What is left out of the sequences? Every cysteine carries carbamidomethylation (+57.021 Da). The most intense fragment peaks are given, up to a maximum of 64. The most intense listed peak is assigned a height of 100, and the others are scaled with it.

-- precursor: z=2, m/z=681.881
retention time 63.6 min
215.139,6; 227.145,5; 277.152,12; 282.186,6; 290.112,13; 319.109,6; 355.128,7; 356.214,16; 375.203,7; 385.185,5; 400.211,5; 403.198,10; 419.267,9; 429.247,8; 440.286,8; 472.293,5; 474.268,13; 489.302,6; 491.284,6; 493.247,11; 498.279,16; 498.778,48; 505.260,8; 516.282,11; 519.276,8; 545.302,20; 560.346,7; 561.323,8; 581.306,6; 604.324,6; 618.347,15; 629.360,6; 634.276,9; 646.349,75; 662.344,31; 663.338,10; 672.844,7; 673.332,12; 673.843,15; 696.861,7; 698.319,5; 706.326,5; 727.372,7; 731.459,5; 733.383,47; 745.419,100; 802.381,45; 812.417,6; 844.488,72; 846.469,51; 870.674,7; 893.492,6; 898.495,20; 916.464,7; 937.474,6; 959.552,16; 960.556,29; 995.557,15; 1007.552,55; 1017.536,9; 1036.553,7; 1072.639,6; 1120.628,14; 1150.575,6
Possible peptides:
#1 LEIYVVTAEGLR | near certain, 99%
Modifications: none
Matched intensity: 39%
Taxon: Homo sapiens
Precursor neutral mass: 1361.747 Da
Peaks accounted for:
mz,ion
474.268,y4
545.302,y5
646.349,y6
745.419,y7
844.488,y8
1007.552,y9
1120.628,y10
356.214,b3
519.276,b4
618.347,b5
215.139,a2
491.284,a4
505.260,internal-EIYV

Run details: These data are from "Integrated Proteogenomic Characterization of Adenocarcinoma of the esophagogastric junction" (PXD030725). Sampled organism(s): Homo sapiens. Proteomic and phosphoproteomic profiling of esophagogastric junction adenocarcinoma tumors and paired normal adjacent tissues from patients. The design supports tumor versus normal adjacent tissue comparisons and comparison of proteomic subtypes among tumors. Proteolysis was carried out with trypsin. Note that the instrument was autoflex.